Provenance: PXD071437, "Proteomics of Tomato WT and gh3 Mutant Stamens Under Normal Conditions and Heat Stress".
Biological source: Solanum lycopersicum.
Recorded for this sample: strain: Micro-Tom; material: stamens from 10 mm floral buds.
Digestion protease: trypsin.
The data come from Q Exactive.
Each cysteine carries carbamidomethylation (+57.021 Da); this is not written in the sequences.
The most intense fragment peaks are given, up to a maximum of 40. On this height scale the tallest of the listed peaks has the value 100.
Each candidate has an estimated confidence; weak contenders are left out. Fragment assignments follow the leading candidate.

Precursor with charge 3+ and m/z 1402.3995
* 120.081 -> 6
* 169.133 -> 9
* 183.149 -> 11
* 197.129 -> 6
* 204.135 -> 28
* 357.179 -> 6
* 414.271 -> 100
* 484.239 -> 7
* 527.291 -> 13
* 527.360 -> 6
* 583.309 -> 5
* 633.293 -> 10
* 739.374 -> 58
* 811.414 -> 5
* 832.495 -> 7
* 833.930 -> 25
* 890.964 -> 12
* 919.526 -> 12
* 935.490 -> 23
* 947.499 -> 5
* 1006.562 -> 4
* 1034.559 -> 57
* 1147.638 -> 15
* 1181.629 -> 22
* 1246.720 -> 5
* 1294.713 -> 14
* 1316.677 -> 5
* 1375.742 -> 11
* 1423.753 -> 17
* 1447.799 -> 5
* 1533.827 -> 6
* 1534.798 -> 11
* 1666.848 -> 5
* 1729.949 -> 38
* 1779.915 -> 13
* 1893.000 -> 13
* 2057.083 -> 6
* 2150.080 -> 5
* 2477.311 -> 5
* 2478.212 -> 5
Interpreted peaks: y2 = 204.135; y4 = 414.271; y5 = 527.360; y8 = 832.495; y9 = 919.526; y11 = 1147.638; y12 = 1246.720; y13 = 1375.742; y15 = 1533.827; y17 = 1729.949; y21 = 2150.080; b5 = 527.291; b7 = 739.374; b9 = 935.490; b10 = 1034.559; b11 = 1181.629; b12 = 1294.713; b13 = 1423.753; b15 = 1666.848; b15 2+ = 833.930; b16 = 1779.915; b17 = 1893.000; a10 = 1006.562; internal PV-CO = 169.133; internal PV = 197.129; internal LEN = 357.179; internal PVSAE = 484.239; internal PVSAEV = 583.309; immonium F = 120.081
Leading candidate: AAIRDPDPVVFLENELLYGESFPVSAEVLDSSFALPIGK
P(correct): 99%
Other candidates: none found
Molecular formula: C194H298N44O60
Monoisotopic mass: 4204.1620 Da
Precursor error: +3.5 ppm
Share of listed intensity explained: 87%
Cleavages seen: 21 of 38
Protein: Pyruvate dehydrogenase E1 component subunit beta (A0A3Q7FMY7)
Location: 314-352
Taxon: Solanum lycopersicum
Residues whose order the peaks leave open: A1-D5, P6-D7, P8-V9, N14-E15, G19-F22, P23-V24, S25-A26, L29-D30, S32-A34, P36-I37, G38-K39